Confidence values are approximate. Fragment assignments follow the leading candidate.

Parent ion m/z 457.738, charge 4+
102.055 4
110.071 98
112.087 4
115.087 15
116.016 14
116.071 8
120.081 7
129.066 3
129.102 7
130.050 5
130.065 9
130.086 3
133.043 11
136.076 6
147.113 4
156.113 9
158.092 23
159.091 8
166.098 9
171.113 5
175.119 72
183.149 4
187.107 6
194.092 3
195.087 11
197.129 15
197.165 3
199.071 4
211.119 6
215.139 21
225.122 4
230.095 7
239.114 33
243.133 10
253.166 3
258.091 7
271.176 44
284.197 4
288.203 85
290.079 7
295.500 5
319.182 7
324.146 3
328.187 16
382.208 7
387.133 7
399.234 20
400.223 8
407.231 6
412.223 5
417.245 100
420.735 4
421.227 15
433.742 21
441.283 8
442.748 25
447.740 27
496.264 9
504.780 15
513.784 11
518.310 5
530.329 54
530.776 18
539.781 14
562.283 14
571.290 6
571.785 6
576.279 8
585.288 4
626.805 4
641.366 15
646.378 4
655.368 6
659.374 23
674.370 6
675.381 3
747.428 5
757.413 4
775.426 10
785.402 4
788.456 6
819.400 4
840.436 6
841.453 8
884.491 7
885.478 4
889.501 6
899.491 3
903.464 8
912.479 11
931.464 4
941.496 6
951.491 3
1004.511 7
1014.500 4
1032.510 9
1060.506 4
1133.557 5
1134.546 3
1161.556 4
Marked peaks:
y1: 175.119
y2: 288.203
y3: 417.245
y4: 530.329
y5: 659.374
y6: 819.400
b2: 239.114
b5: 655.368
b5++: 328.187
b6: 841.453
b6++: 421.227
b7: 912.479
b9++: 585.288
y1-NH3: 158.092
y2-NH3: 271.176
y3-H2O: 399.234
y3-NH3: 400.223
y5-H2O: 641.366
b5-H2O++: 319.182
b6-H2O++: 412.223
b7-H2O++: 447.740
b8-H2O++: 496.264
b9-H2O++: 576.279
a2: 211.119
a7: 884.491
EI-CO internal: 215.139
EI-H2O internal: 225.122
PC(+57.02)-CO internal: 230.095
EI internal: 243.133
PC(+57.02) internal: 258.091
C(+57.02)E internal: 290.079
PC(+57.02)E internal: 387.133
TFLR internal: 518.310
Imm-E: 102.055
Imm-H: 110.071
Imm-R-NH3: 112.087
Imm-F: 120.081
Imm-C(cam): 133.043
Imm-W: 159.091
Sequence: HTFLRWAPC(+57.02)EIELR
Confidence in the match: 0.99
Competing matches: none
Modifications: carbamidomethylation on C9; Chemical formula: C83H126N24O21S; Backbone bonds with an ion: 10 of 13; Neutral mass: 1826.923 Da; Residues whose order the peaks leave open: H1-T2, F3-R5

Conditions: Recorded for this sample: run type: standard. Fragmentation: HCD. Material: synthetic peptides.